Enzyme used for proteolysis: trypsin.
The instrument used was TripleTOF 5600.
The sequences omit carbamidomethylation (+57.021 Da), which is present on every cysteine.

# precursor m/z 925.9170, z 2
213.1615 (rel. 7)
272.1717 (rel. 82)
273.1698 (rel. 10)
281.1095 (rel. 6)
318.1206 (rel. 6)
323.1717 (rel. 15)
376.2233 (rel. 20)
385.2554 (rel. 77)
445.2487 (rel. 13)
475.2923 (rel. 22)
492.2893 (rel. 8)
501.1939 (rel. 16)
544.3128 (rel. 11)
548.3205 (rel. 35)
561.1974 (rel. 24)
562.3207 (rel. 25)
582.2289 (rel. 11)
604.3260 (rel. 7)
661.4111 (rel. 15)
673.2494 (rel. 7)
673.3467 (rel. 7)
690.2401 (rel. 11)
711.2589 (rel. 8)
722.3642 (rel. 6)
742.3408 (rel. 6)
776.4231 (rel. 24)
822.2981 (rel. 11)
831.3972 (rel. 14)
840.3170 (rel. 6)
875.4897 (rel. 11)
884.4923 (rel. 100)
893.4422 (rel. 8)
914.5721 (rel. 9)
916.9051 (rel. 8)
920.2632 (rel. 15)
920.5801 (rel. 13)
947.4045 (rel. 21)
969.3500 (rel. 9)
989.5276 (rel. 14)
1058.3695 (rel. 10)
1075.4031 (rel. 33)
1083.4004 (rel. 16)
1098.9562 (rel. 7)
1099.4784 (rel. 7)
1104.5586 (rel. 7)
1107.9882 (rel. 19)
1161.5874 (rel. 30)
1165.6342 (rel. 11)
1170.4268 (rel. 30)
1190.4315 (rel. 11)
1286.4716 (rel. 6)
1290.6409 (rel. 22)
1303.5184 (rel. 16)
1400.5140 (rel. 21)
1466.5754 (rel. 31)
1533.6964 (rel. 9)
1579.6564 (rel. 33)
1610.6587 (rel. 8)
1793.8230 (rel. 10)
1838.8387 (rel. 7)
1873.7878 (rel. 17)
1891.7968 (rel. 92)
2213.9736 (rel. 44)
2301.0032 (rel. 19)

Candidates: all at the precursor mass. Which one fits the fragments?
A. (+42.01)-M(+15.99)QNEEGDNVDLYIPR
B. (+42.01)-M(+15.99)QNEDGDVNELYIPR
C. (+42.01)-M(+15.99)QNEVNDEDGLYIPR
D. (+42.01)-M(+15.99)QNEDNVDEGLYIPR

Option A.

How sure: 0.99
Matched peaks:
272.1717: y2
385.2554: y3
548.3205: y4
1579.6564: b13
1075.4031: b9
1466.5754: b12
1161.5874: y10
561.1974: b4
776.4231: y6
1290.6409: y11
501.1939: internal QNEE
1303.5184: b11
661.4111: y5
989.5276: y8
831.3972: y14²⁺
1190.4315: b10
690.2401: b5
875.4897: y7
1058.3695: b9-NH3
1533.6964: y13
916.9051: prec-H2O²⁺
1104.5586: y9
1286.4716: b11-NH3